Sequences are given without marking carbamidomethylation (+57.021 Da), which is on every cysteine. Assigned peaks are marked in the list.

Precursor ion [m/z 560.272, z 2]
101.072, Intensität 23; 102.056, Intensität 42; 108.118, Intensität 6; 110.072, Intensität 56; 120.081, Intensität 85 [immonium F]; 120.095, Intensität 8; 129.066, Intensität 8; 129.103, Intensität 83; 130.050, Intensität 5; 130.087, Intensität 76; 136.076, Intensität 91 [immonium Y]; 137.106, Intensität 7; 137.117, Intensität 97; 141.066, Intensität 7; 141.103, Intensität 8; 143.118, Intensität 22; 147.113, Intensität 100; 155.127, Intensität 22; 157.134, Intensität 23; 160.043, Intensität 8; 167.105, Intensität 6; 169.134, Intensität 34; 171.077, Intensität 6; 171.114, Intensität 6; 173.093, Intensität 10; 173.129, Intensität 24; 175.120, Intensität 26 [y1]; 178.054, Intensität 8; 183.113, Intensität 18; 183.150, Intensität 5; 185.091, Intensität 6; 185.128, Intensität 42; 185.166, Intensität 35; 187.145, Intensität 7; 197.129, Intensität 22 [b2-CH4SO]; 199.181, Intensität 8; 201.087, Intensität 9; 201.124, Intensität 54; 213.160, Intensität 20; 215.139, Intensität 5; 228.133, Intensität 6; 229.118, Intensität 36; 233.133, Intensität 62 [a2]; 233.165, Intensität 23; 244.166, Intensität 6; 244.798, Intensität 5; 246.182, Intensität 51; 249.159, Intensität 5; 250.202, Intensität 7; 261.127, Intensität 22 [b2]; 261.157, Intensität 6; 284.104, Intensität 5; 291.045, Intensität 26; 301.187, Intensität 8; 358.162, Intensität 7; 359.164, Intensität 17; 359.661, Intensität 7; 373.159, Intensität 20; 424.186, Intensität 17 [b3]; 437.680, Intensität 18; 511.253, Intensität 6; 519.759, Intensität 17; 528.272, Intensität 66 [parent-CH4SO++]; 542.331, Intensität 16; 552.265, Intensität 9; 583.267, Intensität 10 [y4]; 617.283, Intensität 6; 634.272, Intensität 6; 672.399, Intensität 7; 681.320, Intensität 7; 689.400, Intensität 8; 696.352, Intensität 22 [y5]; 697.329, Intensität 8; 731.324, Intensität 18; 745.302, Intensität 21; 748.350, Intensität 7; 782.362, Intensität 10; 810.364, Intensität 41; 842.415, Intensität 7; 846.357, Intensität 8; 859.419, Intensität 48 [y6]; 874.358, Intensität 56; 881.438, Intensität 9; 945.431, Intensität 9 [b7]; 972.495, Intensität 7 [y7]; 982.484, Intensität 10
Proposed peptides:
- M[Oxidation]LYITCFR - 99%
PTMs: oxidation on M1 | Elemental formula: C50H78N12O13S2 | Monoisotopic mass: 1118.5253 Da | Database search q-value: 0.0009 | Source protein: Tetratricopeptide repeat protein 21B (TTC21B, Q7Z4L5) | Precursor neutral mass: 1118.529 Da | Order taken from the database: T5-F7

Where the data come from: Sample details: organism: Homo sapiens; hepatitis C virus; strain: Huh7.5; material: cell lysate streptavidin pull-down; extract: biotinylated proteins, streptavidin enrichment, in-gel trypsin digest. The sample was digested using trypsin. Instrument: Q Exactive; fragmentation: HCD.